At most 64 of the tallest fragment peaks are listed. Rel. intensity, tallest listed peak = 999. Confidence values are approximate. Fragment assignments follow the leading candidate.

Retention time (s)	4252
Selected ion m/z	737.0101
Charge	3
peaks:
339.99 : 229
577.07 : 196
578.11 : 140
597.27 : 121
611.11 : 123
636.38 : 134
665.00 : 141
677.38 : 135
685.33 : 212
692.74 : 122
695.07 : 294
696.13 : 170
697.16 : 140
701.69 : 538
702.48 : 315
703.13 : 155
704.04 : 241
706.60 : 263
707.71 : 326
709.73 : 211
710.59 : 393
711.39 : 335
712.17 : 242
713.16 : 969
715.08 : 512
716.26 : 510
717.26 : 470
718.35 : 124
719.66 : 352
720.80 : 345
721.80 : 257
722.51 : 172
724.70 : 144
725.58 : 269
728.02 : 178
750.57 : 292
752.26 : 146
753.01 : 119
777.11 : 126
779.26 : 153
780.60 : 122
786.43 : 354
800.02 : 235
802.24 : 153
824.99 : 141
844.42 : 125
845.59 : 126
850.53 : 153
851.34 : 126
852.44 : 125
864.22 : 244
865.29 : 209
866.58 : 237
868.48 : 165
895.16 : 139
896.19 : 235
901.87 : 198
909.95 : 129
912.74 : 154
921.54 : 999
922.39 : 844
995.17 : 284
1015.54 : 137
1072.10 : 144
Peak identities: 611.11 (b4), 636.38 (y11++), 713.16 (b12++), 750.57 (y13++), 800.02 (y14++), 864.22 (y15++), 921.54 (y16++), 995.17 (y17++)
Rank 1: [Carbamidomethyl]-YFDQVDISNGLDWSLDHK - doubtful, 35%
Neutral mass: 2208.008 Da

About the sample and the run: Proteolytic enzyme: trypsin. Peptide fragmentation: CID. Fragment m/z values are accurate only to about 0.5.